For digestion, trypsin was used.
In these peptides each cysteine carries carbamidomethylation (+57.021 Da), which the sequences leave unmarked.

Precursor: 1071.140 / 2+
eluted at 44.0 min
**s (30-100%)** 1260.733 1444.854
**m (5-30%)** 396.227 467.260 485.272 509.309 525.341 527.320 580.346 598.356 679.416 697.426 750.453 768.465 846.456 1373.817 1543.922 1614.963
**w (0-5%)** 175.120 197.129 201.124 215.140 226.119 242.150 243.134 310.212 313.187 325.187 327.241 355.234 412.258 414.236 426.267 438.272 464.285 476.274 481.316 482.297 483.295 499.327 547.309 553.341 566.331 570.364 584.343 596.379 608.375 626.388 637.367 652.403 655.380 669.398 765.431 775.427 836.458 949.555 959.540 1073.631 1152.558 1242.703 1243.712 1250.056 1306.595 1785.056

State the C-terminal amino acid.
R, arginine.

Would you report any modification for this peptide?
None.

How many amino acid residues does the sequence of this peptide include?
The peptide has 21 residues.

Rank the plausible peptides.
ATALGLAVAIPTLIAYNSLLR (99%)

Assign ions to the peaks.
175.120: y1, 197.129: internal TL-H2O, 201.124: internal SL, 215.140: internal TL, 226.119: b3-H2O, 242.150: internal ALG, 355.234: internal ALGL, 396.227: b5-H2O, 414.236: b5, 499.327: a6, 509.309: b6-H2O, 527.320: b6, 570.364: a7, 580.346: b7-H2O, 598.356: b7, 679.416: b8-H2O, 697.426: b8, 750.453: b9-H2O, 765.431: y6, 768.465: b9, 836.458: y7, 949.555: y8, 1243.712: y11-NH3, 1260.733: y11, 1373.817: y12, 1444.854: y13, 1543.922: y14, 1614.963: y15, 1785.056: y17

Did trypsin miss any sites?
It has none.

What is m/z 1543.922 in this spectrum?
At m/z 1543.922: y14, corresponding to the last 14 residues (VAIPTLIAYNSLLR), charge 1+.

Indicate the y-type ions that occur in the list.
y1, y6, y7, y8, y11, y12, y13, y14, y15 and y17.